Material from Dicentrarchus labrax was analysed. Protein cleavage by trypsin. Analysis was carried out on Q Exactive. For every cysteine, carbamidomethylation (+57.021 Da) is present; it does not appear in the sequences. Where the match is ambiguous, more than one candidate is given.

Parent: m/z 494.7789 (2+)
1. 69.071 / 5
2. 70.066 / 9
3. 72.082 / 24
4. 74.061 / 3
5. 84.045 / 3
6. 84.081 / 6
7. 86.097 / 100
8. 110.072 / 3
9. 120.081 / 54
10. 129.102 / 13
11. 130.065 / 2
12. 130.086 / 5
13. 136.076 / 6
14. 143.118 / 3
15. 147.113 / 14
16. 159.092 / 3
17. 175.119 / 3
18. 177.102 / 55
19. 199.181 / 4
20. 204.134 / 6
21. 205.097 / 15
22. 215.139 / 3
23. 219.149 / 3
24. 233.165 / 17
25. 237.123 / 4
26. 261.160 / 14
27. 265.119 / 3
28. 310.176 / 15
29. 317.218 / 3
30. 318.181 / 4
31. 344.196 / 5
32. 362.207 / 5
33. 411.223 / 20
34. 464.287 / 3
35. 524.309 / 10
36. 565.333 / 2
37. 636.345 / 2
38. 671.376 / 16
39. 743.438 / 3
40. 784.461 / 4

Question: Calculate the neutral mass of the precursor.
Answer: It is 987.543 Da, since (m/z − 1.00728) × 2 gives that value.

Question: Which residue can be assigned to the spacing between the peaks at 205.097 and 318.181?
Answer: The step is 113.084; leucine or isoleucine (L/I) has residue mass 113.084 and matches it.

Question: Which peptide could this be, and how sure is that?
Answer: GFIFITYK
Confidence in the match: secure

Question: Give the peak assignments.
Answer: 74.061 imm T, 84.081 imm K-NH3, 86.097 imm L/I, 120.081 imm F, 129.102 y1-H2O, 130.086 y1-NH3, 136.076 imm Y, 147.113 y1, 177.102 a2, 205.097 b2, 215.139 int(IT), 233.165 int(FI-CO), 237.123 int(TY-CO), 261.160 int(FI), 265.119 int(TY), 310.176 y2, 318.181 b3, 344.196 int(FIT-H2O), 362.207 int(FIT), 411.223 y3, 524.309 y4, 671.376 y5, 784.461 y6

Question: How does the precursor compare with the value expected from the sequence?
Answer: m/z calculated: 494.7788. Resulting error: +0.3 ppm.

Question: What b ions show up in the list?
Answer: b2 and b3.

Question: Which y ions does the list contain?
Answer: y1, y2, y3, y4, y5 and y6.